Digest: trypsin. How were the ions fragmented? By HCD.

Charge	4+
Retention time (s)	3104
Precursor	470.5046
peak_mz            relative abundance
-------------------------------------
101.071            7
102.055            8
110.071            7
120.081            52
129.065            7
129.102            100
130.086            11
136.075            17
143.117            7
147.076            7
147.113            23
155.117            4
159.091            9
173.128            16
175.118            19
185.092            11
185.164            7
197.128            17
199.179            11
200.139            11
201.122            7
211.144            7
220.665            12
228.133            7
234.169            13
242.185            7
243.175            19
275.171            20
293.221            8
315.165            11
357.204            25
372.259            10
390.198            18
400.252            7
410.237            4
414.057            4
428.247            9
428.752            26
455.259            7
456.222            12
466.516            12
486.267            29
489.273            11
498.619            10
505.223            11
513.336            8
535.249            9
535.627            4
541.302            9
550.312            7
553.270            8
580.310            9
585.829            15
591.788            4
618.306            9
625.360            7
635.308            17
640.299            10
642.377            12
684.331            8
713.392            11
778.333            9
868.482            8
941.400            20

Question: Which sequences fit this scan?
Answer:
- IKASIPSIKYC[Carbamidomethyl]LDN[Deamidated]GAK | 0.99

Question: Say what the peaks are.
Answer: 129.102 -> y1-H2O+; 147.113 -> y1+; 275.171 -> y3+; 941.400 -> y8+; 390.198 -> y4+; 635.308 -> y11++; 136.075 -> immonium Y; 456.222 -> y12+++; 200.139 -> y2-H2O+; 130.086 -> y1-NH3+; 505.223 -> y5+; 372.259 -> a4+; 778.333 -> y7+; 535.249 -> y9++; 618.306 -> y6+; 513.336 -> b5+; 201.122 -> y2-NH3+; 400.252 -> b4+; 242.185 -> b2+; 591.788 -> y10++

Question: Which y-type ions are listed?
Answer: y1, y3, y4, y5, y6, y7, y8, y9, y10, y11 and y12.

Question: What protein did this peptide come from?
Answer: Phosphoglycerate kinase 2 (PGK2, P07205), residues 40 to 56.

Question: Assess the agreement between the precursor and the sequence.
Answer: Computed m/z 470.5053, giving -1.5 ppm error.